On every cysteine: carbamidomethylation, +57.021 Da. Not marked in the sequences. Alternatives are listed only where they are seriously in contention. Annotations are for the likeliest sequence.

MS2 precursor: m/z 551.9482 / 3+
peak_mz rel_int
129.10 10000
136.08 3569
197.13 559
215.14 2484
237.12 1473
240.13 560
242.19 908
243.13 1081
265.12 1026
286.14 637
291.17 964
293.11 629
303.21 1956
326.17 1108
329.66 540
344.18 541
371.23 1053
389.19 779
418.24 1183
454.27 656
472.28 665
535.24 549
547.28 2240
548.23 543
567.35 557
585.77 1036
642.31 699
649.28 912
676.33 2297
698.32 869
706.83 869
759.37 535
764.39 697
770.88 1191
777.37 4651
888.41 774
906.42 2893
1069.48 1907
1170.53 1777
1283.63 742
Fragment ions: 303.21 y2, 418.24 y3, 547.28 y4, 676.33 y5, 777.37 y6, 389.19 y6++, 906.42 y7, 1069.48 y8, 535.24 y8++, 1170.53 y9, 585.77 y9++, 642.31 y10++, 706.83 y11++, 770.88 y12++, 242.19 b2, 371.23 b3, 129.10 y1-H2O, 329.66 y5-H2O++, 759.37 y6-H2O, 888.41 y7-H2O, 698.32 y11-NH3++, 567.35 b5-H2O, 197.13 int LT-H2O, 215.14 int LT, 237.12 int TY-CO, 243.13 int EL, 265.12 int TY, 293.11 int YQ[Deamidated], 326.17 int ELT-H2O, 344.18 int ELT, 472.28 int KELT, 136.08 immonium Y
Peptide call: IKELTYQ[Deamidated]TEEDRK (99%)
Modifications: deamidation on Q7
Formula: C71H116N18O27
Calculated monoisotopic mass: 1652.8257 Da
Precursor error: -1.8 ppm
Share of listed intensity explained: 90%
Cleavages seen: 11 of 12
Source protein: Myosin-7 (MYH7, P12883)
Position in protein: 1847-1859
Taxon: Homo sapiens

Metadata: Origin (species): Homo sapiens. Sample conditions: clinical group: histologically normal; time: fetal; material: heart; extract: basic reversed-phase peptide fractionation; method: basic reversed-phase fractionation, LTQ Orbitrap Elite; fraction: 10. Protein cleavage by trypsin. Spectra were acquired by HCD fragmentation.